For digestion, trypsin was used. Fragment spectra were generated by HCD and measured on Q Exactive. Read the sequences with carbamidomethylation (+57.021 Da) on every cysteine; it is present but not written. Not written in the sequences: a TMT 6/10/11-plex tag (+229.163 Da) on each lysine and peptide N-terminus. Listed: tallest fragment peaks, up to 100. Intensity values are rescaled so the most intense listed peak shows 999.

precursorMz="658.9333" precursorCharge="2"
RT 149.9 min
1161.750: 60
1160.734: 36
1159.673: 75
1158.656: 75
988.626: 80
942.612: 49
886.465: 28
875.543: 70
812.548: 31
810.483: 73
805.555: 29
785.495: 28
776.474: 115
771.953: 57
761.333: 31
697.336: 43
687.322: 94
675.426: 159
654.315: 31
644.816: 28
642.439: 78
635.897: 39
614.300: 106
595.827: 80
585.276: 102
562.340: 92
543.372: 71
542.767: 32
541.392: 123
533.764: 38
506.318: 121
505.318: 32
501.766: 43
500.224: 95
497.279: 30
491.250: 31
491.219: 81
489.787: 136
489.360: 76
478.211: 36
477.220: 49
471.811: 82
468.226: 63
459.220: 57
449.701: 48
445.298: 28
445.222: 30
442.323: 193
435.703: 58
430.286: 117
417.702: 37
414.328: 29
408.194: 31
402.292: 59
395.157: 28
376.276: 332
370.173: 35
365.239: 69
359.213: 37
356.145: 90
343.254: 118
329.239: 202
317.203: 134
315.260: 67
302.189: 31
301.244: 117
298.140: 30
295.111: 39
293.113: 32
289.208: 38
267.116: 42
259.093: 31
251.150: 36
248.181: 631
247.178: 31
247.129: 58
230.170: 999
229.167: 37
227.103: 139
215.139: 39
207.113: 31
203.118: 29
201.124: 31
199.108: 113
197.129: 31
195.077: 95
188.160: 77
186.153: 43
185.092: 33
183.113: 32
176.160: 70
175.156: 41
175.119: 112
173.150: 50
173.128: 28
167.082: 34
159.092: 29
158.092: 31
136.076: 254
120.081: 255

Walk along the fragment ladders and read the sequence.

Charge 2+ and m/z 658.9333 put the neutral mass of the precursor at 1315.852 Da.

y series, C-terminal end first, starting from the mass of water plus a proton (19.018):
y1 376.276: +357.258 = K(+229.16)
y2 505.318: +129.042 = E
y3 562.340: +57.022 = G
y4 675.426: +113.086 = L/I
y5 776.474: +101.048 = T
y6 875.543: +99.069 = V
y7 988.626: +113.083 = L/I
Subtracting the last y ion from MH+: 328.23 = V with the terminal +229.16

b series, read from the N-terminus, starting from a proton (1.007):
b1 329.239: +328.232 = V with the terminal +229.16
b2 442.323: +113.084 = L/I
b3 541.392: +99.069 = V
b4 642.439: +101.047 = T
b6 812.548: +170.109 = tentatively A + V, or G + L/I, order unknown
What remains between the final b ion and the whole peptide (MH+, less water)? 486.30 = tentatively E + K(+229.16), order unknown

The matched peptide reads VLVTLGEK and has a calculated mass of 1315.848 Da. Note that the steps do not separate L from I.

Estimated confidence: confident
Marked peaks:
230.17,cleaved tag
376.28,y1
329.24,b1
442.32,b2
675.43,y4
541.39,b3
301.24,a1
776.47,y5
562.34,y3
988.63,y7
642.44,b4
875.54,y6
505.32,y2
812.55,b6
414.33,a2